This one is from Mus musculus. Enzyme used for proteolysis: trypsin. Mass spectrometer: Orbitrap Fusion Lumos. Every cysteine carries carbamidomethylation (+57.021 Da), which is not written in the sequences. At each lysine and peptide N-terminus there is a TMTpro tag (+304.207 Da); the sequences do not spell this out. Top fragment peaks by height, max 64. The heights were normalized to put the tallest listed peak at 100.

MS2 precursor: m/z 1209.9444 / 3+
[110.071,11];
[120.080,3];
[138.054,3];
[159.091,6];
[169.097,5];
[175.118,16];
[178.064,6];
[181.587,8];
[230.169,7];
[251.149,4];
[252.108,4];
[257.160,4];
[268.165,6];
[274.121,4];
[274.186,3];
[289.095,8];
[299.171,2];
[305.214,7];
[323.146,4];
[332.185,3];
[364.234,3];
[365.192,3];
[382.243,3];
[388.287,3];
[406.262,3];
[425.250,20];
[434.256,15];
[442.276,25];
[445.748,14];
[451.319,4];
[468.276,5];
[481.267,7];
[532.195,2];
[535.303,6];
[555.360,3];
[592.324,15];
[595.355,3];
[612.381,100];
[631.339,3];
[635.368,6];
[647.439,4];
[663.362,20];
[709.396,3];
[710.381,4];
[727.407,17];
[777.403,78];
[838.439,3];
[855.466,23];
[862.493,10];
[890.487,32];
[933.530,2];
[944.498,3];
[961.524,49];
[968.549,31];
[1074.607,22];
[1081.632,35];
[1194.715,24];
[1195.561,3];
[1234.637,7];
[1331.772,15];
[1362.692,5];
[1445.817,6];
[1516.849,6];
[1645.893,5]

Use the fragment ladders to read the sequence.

With a charge of 3+, the precursor at m/z 1209.9444 amounts to 3626.811 Da as a neutral molecule.

y series, reading in from the C-terminus, initial value water plus a proton (19.018):
y1 175.118: +156.100 = R
y2 274.186: +99.068 = V
y4 442.276: +168.090 = possibly A + P (order not shown)
y5 555.360: +113.084 = L/I
y6 612.381: +57.021 = G
y7 727.407: +115.026 = maybe D
y8 855.466: +128.059 = Q
y9 968.549: +113.083 = L/I
y10 1081.632: +113.083 = L/I
y11 1194.715: +113.083 = L/I
y12 1331.772: +137.057 = H
y13 1445.817: +114.045 = N
y14 1516.849: +71.032 = A
y15 1645.893: +129.044 = E
Gap between the last y ion and the whole peptide (MH+): 1981.93 = a gap, not read here

b fragments, read from the N-terminus, starting with one proton (1.007):
b1 434.256: +433.249 = E with the terminal +304.21
b2 535.303: +101.047 = T
b3 592.324: +57.021 = G
b4 663.362: +71.038 = A
b5 777.403: +114.041 = N
b6 890.487: +113.084 = L/I
b7 961.524: +71.037 = A
b8 1074.607: +113.083 = L/I
b9 1234.637: +160.030 = C(+57.02)
b10 1362.692: +128.055 = Q

Given the precursor mass, the b ion at 1362.692 and the y ion at 1645.893 break bonds that are 620.24 apart: a gap, not read here

Partial sequence: ETGANLALCQ[gap 620.24]EANHLLLQ[gap 115.026]GL[gap 168.090]VR. Any L could be I.

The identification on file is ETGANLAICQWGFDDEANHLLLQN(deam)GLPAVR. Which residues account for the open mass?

The gap of 620.24 is WGFDD, calculated 620.223.
The gap of 115.026 is N(deam), calculated 115.027.
The gap of 168.090 is PA, calculated 168.090.
Calculated mass 3626.811 Da; observed 3626.811 Da.

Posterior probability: 0.99
Matched peaks: H immonium = 110.071; F immonium = 120.080; W immonium = 159.091; int PA = 169.097; y1 = 175.118; int HL = 251.149; int NH = 252.108; y2-NH3 = 257.160; int GLP = 268.165; int IC = 274.121; y2 = 274.186; int CQ = 289.095; int ANL = 299.171; intact tag = 305.214; int ANH = 323.146; int HLL = 364.234; int NHL = 365.192; a1 = 406.262; y4-NH3 = 425.250; b1 = 434.256; y4 = 442.276; int CQWG = 532.195; b2 = 535.303; y5 = 555.360; b3 = 592.324; y6-NH3 = 595.355; y6 = 612.381; a4 = 635.368; b4 = 663.362; y7-NH3 = 710.381; y7 = 727.407; b5 = 777.403; y8-NH3 = 838.439; y8 = 855.466; a6 = 862.493; b6 = 890.487; a7 = 933.530; b7-NH3 = 944.498; b7 = 961.524; y9 = 968.549; b8 = 1074.607; y10 = 1081.632; y11 = 1194.715; b9 = 1234.637; y12 = 1331.772; b10 = 1362.692; y13 = 1445.817; y14 = 1516.849; y15 = 1645.893